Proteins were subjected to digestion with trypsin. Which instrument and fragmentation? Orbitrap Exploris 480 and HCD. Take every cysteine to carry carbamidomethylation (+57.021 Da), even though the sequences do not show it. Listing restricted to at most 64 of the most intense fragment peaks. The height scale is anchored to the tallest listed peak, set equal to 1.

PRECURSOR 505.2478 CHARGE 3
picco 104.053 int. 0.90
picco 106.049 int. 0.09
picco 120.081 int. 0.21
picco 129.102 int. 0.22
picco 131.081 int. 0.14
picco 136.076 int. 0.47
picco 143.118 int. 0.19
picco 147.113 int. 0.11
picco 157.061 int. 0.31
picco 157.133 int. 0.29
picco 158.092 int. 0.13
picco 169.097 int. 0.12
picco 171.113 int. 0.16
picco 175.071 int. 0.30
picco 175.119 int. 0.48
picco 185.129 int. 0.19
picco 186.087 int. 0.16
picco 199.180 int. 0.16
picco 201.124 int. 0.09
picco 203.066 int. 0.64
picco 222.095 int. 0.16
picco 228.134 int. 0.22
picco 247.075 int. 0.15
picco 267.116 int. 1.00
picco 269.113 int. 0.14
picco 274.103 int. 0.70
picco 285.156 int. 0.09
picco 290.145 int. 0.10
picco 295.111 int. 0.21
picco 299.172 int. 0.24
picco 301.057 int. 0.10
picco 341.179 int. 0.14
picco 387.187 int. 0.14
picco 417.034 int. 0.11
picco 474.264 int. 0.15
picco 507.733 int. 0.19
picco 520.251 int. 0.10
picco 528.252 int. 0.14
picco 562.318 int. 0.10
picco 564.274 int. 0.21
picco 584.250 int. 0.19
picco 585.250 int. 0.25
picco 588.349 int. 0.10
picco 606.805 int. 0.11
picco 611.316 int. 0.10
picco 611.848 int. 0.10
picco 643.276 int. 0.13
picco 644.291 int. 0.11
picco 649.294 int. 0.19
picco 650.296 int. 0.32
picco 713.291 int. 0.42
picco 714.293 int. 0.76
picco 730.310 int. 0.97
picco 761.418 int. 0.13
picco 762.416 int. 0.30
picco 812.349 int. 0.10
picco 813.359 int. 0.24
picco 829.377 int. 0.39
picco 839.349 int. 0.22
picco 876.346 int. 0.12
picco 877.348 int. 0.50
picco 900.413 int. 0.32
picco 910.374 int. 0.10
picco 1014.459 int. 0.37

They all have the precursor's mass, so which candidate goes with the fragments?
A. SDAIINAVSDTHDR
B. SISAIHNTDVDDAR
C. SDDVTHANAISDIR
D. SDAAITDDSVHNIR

Choose A, SDAIINAVSDTHDR. Matched b and y ions per candidate: 13 for A, 2 for B, 2 for C and 4 for D.

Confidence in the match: confident
Annotation: {"158.092": "y1-17", "175.071": "a2", "175.119": "y1", "203.066": "b2", "274.103": "b3", "285.156": "internal-NAV", "290.145": "y2", "299.172": "internal-INA", "387.187": "b4", "507.733": "y9^2", "528.252": "y4", "564.274": "y10^2", "643.276": "y5", "713.291": "y6-17", "730.310": "y6", "812.349": "y7-17", "829.377": "y7", "900.413": "y8", "1014.459": "y9"}